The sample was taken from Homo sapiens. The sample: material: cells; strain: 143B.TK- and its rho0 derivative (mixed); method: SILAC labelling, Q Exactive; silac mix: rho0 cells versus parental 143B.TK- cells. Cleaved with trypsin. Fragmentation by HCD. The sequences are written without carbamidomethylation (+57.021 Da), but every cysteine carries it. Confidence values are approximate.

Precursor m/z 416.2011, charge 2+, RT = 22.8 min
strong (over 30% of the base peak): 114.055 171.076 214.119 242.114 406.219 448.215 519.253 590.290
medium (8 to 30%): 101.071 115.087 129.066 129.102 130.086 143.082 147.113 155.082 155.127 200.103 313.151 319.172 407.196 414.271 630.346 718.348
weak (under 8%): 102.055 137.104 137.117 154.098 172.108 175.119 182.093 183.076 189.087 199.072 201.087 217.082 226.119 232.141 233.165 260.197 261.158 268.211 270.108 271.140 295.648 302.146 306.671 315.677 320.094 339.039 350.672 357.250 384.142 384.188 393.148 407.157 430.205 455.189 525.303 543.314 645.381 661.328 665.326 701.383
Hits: {"[+42.0106]-AGAAAESGR": 0.99}
Modified residues: acetylation on the N-terminus
Theoretical neutral mass: 830.3882 Da
Precursor error: -0.7 ppm
Explained intensity: 72%
Backbone bonds with an ion: 8 of 8
Taxon: Homo sapiens
Peak labels: 590.290 (y(6)); 242.114 (b(3)); 519.253 (y(5)); 171.076 (b(2)); 448.215 (y(4)); 114.055 (b(1)); 214.119 (a(3)); 313.151 (b(4)); 319.172 (y(3)); 718.348 (y(8)); 129.066 (GA internal); 143.082 (a(2)); 200.103 (GAA internal); 101.071 (GA-CO internal); 407.196 (precursor-H2O++); 295.648 (y(6)++); 102.055 (imm. E); 183.076 (AE-H2O internal); 661.328 (y(7)); 232.141 (y(2)); 201.087 (AE internal); 217.082 (ES internal); 175.119 (y(1)); 189.087 (ES-CO internal); 350.672 (y(8)-H2O++); 302.146 (y(3)-NH3); 199.072 (ES-H2O internal); 384.188 (b(5)); 430.205 (y(4)-H2O); 271.140 (GAAA internal)